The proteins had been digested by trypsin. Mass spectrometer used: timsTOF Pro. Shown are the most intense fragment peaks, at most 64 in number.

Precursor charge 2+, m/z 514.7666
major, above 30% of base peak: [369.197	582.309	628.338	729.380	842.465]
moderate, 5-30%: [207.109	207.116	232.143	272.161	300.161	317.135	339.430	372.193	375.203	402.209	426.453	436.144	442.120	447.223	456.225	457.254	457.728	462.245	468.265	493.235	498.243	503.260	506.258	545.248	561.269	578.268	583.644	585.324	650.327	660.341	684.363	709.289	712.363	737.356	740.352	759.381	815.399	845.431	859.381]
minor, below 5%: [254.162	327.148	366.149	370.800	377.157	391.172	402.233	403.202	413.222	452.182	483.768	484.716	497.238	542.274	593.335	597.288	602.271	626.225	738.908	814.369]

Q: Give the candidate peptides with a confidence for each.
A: DALFNVHGR, probability 99%

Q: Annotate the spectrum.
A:
y2	232.143
a3	272.161
b3	300.161
y3	369.197
internal LFN	375.203
y7-NH3++	413.222
b4	447.223
y8++	457.254
y4	468.265
internal FNVH	498.243
precursor-NH3++	506.258
b5	561.269
y5	582.309
b6	660.341
y6-NH3	712.363
y6	729.380
y7	842.465

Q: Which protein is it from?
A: TonB-dependent receptor (CCNA_02048, A0A0H3C9P0), residues 250 to 258.

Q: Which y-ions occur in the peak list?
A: y2, y3, y4, y5, y6, y7 and y8.

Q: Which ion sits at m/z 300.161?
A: Assignment for m/z 300.161: b3, i.e. the first 3 residues (DAL), charge 1+.